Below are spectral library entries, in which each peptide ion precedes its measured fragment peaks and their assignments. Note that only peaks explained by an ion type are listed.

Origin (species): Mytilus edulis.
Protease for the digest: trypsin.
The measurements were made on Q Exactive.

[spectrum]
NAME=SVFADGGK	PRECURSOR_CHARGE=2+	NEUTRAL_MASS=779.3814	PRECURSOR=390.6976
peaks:
159.112 1.000 (a2)
120.080 0.662 (imm(F))
84.081 0.356 (imm(K-NH3))
594.286 0.322 (y6)
72.081 0.312 (imm(V))
129.102 0.272 (y1-H2O)
261.155 0.258 (y3)
147.112 0.177 (y1)
447.219 0.170 (y5)
376.181 0.147 (y4)
187.107 0.128 (b2)
130.086 0.116 (y1-NH3)
204.134 0.072 (y2)
60.045 0.067 (a1)
186.123 0.047 (y2-H2O)
191.117 0.044 (FA-CO internal)
219.112 0.035 (FA internal)
88.039 0.028 (imm(D))
Confidence: 0.99

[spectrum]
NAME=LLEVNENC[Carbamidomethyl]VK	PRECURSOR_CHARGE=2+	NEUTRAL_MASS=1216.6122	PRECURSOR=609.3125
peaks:
86.097 1.000 (imm(L/I))
199.180 0.576 (a2)
129.102 0.331 (y1-H2O)
991.448 0.300 (y8)
227.175 0.267 (b2)
862.402 0.234 (y7)
763.338 0.202 (y6)
147.113 0.182 (y1)
102.055 0.118 (imm(E))
520.250 0.111 (y4)
130.086 0.108 (y1-NH3)
1054.491 0.089 (b9-NH3)
356.216 0.081 (b3)
Confidence: 0.99

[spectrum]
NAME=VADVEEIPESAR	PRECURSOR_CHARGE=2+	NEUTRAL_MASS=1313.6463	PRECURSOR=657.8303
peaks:
559.282 1.000 (y5)
930.451 0.708 (y8)
286.139 0.564 (b3)
801.407 0.438 (y7)
672.366 0.385 (y6)
1144.548 0.277 (y10)
187.107 0.245 (DV-CO internal)
143.117 0.234 (a2)
1029.515 0.222 (y9)
171.112 0.214 (b2)
258.143 0.210 (a3)
175.118 0.201 (y1)
542.256 0.113 (y5-NH3)
229.117 0.106 (VE internal)
333.189 0.095 (y3)
215.102 0.086 (DV internal)
1215.581 0.085 (y11)
259.092 0.083 (EE internal)
358.159 0.080 (VEE internal)
344.145 0.080 (DVE internal)
Confidence: 0.99

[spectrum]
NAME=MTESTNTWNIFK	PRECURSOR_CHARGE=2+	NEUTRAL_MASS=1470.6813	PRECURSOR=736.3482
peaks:
129.102 1.000 (y1-H2O)
215.084 0.890 (b2-H2O)
159.091 0.778 (imm(W))
205.100 0.715 (a2)
1110.560 0.698 (y9)
294.180 0.682 (y2)
147.112 0.631 (y1)
120.081 0.558 (imm(F))
104.053 0.482 (imm(M))
130.086 0.461 (y1-NH3)
233.094 0.432 (b2)
1239.590 0.408 (y10)
521.309 0.375 (y4)
922.477 0.350 (y7)
808.428 0.347 (y6)
1023.525 0.343 (y8)
707.383 0.330 (y5)
344.128 0.290 (b3-H2O)
102.055 0.276 (imm(E))
231.096 0.273 (TE internal)
203.101 0.265 (TE-CO internal)
301.127 0.226 (WN internal)
Confidence: 0.99

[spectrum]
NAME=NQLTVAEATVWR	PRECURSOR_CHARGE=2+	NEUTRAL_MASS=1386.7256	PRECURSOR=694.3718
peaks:
1032.544 1.000 (y9)
243.108 0.877 (b2)
832.429 0.867 (y7)
1145.630 0.620 (y10)
931.498 0.576 (y8)
761.389 0.302 (y6)
226.082 0.295 (b2-NH3)
632.350 0.294 (y5)
175.118 0.291 (y1)
356.190 0.281 (b3)
215.138 0.142 (LT internal)
173.127 0.138 (TV-CO internal)
439.228 0.127 (b4-H2O)
159.091 0.126 (imm(W))
339.165 0.102 (b3-NH3)
201.122 0.091 (TV internal)
561.310 0.089 (y4)
101.071 0.075 (imm(Q))
158.092 0.050 (y1-NH3)
344.168 0.047 (y2-NH3)
102.055 0.043 (imm(E))
Confidence: 0.99